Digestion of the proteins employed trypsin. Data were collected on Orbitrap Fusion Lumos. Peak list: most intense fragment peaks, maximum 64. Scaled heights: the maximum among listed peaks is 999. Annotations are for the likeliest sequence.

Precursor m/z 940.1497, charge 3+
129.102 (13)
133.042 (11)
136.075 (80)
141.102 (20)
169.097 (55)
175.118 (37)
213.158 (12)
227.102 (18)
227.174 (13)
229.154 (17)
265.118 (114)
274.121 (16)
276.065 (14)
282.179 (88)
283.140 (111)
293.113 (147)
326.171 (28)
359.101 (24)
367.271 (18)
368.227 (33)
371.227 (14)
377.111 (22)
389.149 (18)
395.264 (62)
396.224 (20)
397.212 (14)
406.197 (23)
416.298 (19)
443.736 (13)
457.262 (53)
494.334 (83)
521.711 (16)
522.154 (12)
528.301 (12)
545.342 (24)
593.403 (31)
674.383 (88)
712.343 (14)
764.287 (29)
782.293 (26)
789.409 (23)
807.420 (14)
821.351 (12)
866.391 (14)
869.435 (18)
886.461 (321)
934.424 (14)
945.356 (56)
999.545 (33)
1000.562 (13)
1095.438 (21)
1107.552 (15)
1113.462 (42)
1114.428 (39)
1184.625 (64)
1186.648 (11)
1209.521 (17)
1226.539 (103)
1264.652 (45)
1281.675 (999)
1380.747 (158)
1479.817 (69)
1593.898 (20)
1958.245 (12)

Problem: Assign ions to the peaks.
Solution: 175.118 (y1 +R), 416.298 (y3 +LK), 545.342 (y4 +E), 674.383 (y5 +E), 789.409 (y6 +D), 886.461 (y7 +P), 443.736 (y7 2+), 999.545 (y8 +I), 1184.625 (y10 +AN), 1281.675 (y11 +P), 1380.747 (y12 +V), 1479.817 (y13 +V), 293.113 (b2 +YE), 406.197 (b3 +L), 945.356 (b7), 1113.462 (b9 +PA), 1226.539 (b10 +L), 869.435 (y7-NH3), 1264.652 (y11-NH3), 764.287 (b6-H2O), 1095.438 (b9-H2O), 265.118 (a2), 141.102 (PA-CO internal), 169.097 (PA internal), 213.158 (LV internal), 227.174 (LL internal), 274.121 (LC(cam) internal), 276.065 (C(cam)D internal), 282.179 (PAL internal), 283.140 (PAN internal), 326.171 (IPD internal), 359.101 (C(cam)DT-H2O internal), 371.227 (ELK internal), 377.111 (C(cam)DT internal), 389.149 (LC(cam)D internal), 395.264 (PALL internal), 396.224 (PANI internal), 494.334 (PALLV internal), 593.403 (PALLVV internal), 133.042 (imm C(cam)), 136.075 (imm Y)

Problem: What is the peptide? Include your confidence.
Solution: YELC(cam)DTYPALLVVPANIPDEELKR
Reliability: secure, 99%

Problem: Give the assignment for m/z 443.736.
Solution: What appears at m/z 443.736 is y7 2+, namely the last 7 residues (PDEELKR), charge 2+.

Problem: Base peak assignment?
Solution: The peak at m/z 1281.675 comes from y11, that is, the last 11 residues (PANIPDEELKR), charge 1+.